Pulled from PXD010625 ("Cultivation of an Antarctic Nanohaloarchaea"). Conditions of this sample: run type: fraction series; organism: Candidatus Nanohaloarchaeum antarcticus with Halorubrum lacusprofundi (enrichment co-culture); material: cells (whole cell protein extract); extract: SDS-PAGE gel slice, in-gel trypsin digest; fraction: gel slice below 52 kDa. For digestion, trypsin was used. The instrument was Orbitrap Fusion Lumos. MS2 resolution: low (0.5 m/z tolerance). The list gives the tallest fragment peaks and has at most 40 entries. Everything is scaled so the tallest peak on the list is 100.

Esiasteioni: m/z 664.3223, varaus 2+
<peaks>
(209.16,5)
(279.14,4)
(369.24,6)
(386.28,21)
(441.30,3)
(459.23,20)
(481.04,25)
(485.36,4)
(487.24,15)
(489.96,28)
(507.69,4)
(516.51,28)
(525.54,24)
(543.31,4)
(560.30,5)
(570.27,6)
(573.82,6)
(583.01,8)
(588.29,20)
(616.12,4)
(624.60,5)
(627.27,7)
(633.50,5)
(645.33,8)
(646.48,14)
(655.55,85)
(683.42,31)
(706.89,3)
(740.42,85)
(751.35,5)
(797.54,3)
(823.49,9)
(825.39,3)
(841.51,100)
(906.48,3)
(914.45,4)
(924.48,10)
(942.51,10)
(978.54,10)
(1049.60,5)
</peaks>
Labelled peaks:
279.14	b2
369.24	y3-NH3
386.28	y3
459.23	a4
481.04	y9-H2O(2+)
485.36	y4
487.24	b4
489.96	y9(2+)
516.51	y10-H2O(2+)
525.54	y10(2+)
560.30	a5
570.27	b5-H2O
573.82	y11-H2O(2+)
583.01	y11(2+)
588.29	b5
627.27	b6-H2O
645.33	b6
655.55	precursor-H2O(2+)
683.42	y6
740.42	y7
823.49	y8-H2O
825.39	b8-H2O
841.51	y8
914.45	a9
924.48	b9-H2O
942.51	b9
978.54	y9
1049.60	y10
Possible identities:
1) YDAHTGPTVPNR (prob. 0.99)
Modifications: none
Monoisotopic mass: 1326.6317 Da
Matched intensity: 91%
Bonds covered: 8 of 11
Order not shown by the fragments: P7-T8, P10-R12